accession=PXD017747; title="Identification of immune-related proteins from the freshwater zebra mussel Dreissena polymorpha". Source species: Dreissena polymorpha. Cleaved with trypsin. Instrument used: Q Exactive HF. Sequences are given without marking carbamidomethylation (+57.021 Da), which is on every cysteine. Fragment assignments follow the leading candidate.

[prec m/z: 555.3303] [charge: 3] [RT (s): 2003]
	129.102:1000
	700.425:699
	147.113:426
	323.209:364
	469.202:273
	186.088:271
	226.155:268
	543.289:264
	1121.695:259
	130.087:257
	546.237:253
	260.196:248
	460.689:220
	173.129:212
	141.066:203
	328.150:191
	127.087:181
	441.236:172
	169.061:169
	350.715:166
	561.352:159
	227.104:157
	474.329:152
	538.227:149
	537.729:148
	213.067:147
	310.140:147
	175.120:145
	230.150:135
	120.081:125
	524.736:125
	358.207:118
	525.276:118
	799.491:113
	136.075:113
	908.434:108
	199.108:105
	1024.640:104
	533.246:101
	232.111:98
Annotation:
y1	147.11
y2	260.20
y4	474.33
y6	700.43
y6++	350.72
y7	799.49
y9	1024.64
y10	1121.70
y10++	561.35
b2	186.09
b5	543.29
y1-H2O	129.10
y1-NH3	130.09
b2-NH3	169.06
b5-H2O	525.28
int PET-H2O	310.14
int PPK	323.21
int PET	328.15
int TKQ	358.21
int PETL	441.24
Candidate peptides:
#1 ANTKQPPKVPETLLK (confidence 0.99)
Modified residues: none
Formula: C75H130N20O22
Calculated mass: 1662.9669 Da
Mass error: +1.3 ppm
Taxon: Dreissena polymorpha
Order taken from the database: A1-N2, T3-Q5, P7-K8, P10-E11, T12-L13